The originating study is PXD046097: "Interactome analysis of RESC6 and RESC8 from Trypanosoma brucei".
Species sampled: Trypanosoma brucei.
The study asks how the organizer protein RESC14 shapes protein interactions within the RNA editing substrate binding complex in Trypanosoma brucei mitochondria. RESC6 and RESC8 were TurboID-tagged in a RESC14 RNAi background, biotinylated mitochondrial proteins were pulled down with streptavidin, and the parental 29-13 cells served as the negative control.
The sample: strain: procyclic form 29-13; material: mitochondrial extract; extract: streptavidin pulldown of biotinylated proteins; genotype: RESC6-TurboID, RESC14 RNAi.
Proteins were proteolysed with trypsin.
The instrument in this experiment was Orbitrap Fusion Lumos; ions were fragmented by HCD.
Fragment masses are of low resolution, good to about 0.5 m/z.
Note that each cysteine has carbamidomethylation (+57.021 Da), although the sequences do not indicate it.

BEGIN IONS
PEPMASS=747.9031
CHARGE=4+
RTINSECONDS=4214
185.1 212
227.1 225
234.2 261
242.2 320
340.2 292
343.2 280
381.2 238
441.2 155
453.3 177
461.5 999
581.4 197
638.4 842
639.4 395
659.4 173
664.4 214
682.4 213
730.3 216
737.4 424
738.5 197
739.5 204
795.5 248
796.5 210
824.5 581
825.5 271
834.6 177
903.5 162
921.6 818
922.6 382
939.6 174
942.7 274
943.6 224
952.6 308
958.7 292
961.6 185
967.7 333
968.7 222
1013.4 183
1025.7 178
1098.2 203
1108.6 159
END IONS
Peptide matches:
* LKTPEIIFLGPDEHTAGTFPSVGSLFSK [99%]
Chemical formula: C139H214N32O41
Bonds covered: 12 of 27
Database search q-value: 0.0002
From protein: NAD-specific glutamate dehydrogenase (Tb09.160.4310, Q38EX6)
Species: Trypanosoma brucei
Precursor neutral mass: 2987.583 Da
Order not shown by the fragments: L1-K2, P4-I6, F8-L9, G10-F19, S24-L25, S27-K28
Peak labels:
| m/z | ion |
|---|---|
| 461.5 | y(9)++ |
| 638.4 | y(6)+ |
| 921.6 | y(9)+ |
| 824.5 | y(8)+ |
| 737.4 | y(7)+ |
| 639.4 | y(6)+ M+1 |
| 922.6 | y(9)+ M+1 |
| 967.7 | y(19)++ |
| 242.2 | b(2)+ |
| 343.2 | b(3)+ |
| 825.5 | y(8)+ M+1 |
| 234.2 | y(2)+ |
| 795.5 | b(7)+ |
| 381.2 | y(3)+ |
| 664.4 | b(6)-H2O+ |
| 682.4 | b(6)+ |
| 738.5 | y(7)+ M+1 |
| 581.4 | y(5)+ |
| 1025.7 | b(19)-H2O++ |
| 903.5 | y(9)-H2O+ |